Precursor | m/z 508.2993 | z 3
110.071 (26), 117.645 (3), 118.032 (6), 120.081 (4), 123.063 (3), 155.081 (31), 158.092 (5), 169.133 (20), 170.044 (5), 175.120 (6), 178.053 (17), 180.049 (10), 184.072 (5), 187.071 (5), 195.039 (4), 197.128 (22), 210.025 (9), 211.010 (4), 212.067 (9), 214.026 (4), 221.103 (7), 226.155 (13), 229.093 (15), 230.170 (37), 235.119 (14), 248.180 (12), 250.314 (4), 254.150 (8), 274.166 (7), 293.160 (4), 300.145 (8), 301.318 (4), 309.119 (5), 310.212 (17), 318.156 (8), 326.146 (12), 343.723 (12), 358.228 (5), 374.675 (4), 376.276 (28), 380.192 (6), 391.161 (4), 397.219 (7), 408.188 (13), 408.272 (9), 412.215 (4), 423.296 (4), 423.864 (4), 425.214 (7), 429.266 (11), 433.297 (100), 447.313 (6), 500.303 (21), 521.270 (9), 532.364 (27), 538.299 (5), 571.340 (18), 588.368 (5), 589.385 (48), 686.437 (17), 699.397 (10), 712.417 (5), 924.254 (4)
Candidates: {"NNPVLIGEPGVGK(+229.16)": 0.99}
Formula: C65[13C]4H116N17[15N]O20
Monoisotopic mass: 1521.8718 Da
Mass error: +2.8 ppm
Backbone bonds with an ion: 9 of 12
Neutral mass: 1521.876 Da
Identified fragments:
110.071 26 unknown
117.645 3 unknown
118.032 6 unknown
120.081 4 unknown
123.063 3 unknown
155.081 31 internal-PG
158.092 5 unknown
169.133 20 internal-PV-CO
170.044 5 unknown
175.120 6 unknown
178.053 17 unknown
180.049 10 unknown
184.072 5 unknown
187.071 5 internal-GE
195.039 4 unknown
197.128 22 internal-PV
210.025 9 unknown
211.010 4 unknown
212.067 9 b2-NH3
214.026 4 unknown
221.103 7 unknown
226.155 13 unknown
229.093 15 b2
230.170 37 intact tag
235.119 14 unknown
248.180 12 unknown
250.314 4 unknown
254.150 8 internal-PGV
274.166 7 unknown
293.160 4 unknown
300.145 8 unknown
301.318 4 unknown
309.119 5 b3-NH3
310.212 17 internal-PVL
318.156 8 unknown
326.146 12 b3
343.723 12 y5 2+
358.228 5 unknown
374.675 4 unknown
376.276 28 y1
380.192 6 unknown
391.161 4 unknown
397.219 7 a4
408.188 13 b4-NH3
408.272 9 unknown
412.215 4 unknown
423.296 4 internal-PVLI
423.864 4 unknown
425.214 7 b4
429.266 11 unknown
433.297 100 y2
447.313 6 unknown
500.303 21 unknown
521.270 9 b5-NH3
532.364 27 y3
538.299 5 b5
571.340 18 unknown
588.368 5 unknown
589.385 48 y4
686.437 17 y5
699.397 10 unknown
712.417 5 unknown
924.254 4 unknown

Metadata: Proteolysis: trypsin.